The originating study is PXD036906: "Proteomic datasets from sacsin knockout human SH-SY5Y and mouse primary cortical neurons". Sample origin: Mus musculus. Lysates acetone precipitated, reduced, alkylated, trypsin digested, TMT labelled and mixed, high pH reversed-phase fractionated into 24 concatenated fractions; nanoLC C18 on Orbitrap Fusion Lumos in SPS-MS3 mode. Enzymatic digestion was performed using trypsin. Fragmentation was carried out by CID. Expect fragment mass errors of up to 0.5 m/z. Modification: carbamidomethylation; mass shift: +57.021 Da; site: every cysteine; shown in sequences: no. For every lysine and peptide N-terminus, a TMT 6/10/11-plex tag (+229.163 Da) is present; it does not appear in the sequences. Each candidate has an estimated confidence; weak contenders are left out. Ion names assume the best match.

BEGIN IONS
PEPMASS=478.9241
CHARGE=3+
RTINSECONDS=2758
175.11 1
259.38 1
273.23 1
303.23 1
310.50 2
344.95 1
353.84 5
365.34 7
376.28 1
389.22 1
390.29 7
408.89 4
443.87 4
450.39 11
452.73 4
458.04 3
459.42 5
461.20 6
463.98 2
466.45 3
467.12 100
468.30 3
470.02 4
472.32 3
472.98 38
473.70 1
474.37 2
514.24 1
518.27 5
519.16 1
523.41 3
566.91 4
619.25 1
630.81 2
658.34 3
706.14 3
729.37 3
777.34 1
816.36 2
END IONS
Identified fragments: {"390.29": "y3", "518.27": "y4", "619.25": "y5", "353.84": "y6^2", "777.34": "y7", "658.34": "b4", "729.37": "b5", "365.34": "b5^2", "408.89": "b6^2", "459.42": "b7^2", "523.41": "b8^2", "566.91": "b9^2", "450.39": "b7-18^2", "472.98": "precursor-18^3", "519.16": "y4 M+1"}
Rank 1: MSPLASTQSQR
Probability correct: 0.99
Alternatives: none close
PTMs: only the fixed ones; Molecular formula: C56[13C]4H104N17[15N]O20S; Error: +0.4 ppm; Bond coverage: 6 of 10; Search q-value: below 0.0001; Source protein: Endonuclease domain-containing 1 protein (Endod1, Q8C522); Order not fixed by the main ion series: M1-L4, Q10-R11